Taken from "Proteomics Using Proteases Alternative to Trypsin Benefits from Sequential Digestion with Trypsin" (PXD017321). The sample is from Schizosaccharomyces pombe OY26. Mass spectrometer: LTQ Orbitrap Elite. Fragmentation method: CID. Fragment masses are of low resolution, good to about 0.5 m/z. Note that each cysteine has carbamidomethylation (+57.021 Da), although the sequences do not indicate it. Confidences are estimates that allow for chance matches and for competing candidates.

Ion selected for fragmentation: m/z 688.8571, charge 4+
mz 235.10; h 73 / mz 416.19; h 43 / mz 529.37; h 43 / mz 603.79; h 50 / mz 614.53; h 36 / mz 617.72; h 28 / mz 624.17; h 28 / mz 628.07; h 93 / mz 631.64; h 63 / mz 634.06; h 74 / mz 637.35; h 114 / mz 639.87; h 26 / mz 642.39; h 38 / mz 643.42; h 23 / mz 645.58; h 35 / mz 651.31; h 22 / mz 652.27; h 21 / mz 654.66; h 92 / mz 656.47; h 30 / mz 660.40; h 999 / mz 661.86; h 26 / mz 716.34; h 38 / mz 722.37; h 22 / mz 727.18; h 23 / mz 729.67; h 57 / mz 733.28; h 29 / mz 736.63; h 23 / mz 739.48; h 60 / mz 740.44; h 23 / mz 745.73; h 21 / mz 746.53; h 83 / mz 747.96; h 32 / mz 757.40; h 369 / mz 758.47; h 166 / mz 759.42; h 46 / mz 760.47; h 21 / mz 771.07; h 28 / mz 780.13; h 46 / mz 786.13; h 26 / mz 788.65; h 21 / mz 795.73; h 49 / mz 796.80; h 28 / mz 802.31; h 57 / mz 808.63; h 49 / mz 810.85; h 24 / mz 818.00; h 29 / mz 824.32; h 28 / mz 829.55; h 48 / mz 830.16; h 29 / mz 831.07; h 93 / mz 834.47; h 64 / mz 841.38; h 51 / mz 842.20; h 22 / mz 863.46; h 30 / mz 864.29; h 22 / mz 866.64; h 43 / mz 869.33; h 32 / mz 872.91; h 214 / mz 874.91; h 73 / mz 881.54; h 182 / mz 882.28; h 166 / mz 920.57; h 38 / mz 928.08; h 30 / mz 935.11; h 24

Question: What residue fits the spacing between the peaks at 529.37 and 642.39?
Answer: The difference is 113.02, which corresponds to leucine or isoleucine (L/I), residue mass 113.08.

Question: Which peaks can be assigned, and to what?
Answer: y15++ at 831.07; y16++ +T at 881.54; b3 +DHY at 416.19; b4 +I at 529.37; b5 +I at 642.39; b6 +D at 757.40; b12++ at 660.40; y17-H2O+++ or y17-NH3+++ at 628.07; y16-H2O++ or y16-NH3++ at 872.91; b6 iso1 at 758.47

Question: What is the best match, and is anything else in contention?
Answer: DHYIIDPHTAVGVETGLRCLEKTK (confidence 0.99)

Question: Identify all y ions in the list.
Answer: y15 and y16.